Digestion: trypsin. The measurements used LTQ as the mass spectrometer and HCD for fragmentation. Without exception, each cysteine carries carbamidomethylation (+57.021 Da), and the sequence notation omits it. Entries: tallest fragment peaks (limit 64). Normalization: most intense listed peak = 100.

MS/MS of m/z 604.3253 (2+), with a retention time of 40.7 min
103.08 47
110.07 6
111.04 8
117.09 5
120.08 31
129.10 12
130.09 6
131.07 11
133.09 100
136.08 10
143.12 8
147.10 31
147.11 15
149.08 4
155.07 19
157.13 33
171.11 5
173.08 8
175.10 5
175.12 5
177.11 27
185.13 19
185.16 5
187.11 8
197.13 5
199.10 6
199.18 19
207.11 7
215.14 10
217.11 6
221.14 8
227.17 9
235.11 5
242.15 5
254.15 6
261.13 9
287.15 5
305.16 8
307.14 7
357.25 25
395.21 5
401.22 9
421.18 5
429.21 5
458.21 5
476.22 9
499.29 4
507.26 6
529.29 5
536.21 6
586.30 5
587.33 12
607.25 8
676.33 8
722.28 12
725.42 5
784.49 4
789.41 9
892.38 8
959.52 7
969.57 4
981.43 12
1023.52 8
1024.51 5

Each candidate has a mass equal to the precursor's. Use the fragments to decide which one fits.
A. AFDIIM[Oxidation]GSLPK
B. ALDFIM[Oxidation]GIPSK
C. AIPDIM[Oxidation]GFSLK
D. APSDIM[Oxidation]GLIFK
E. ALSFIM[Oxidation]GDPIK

Pick E, ALSFIM[Oxidation]GDPIK.

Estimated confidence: near certain, 99%
Peaks accounted for: 157.13 a2 | 120.08 immonium F | 357.25 y3 | 185.13 b2 | 147.11 y1 | 129.10 y1-H2O | 789.41 y7 | 401.22 b4-H2O | 1023.52 y9 | 676.33 y6 | 959.52 y9-CH4SO | 130.09 y1-NH3 | 254.15 b3-H2O | 529.29 y5 | 725.42 y7-CH4SO | 395.21 y7²⁺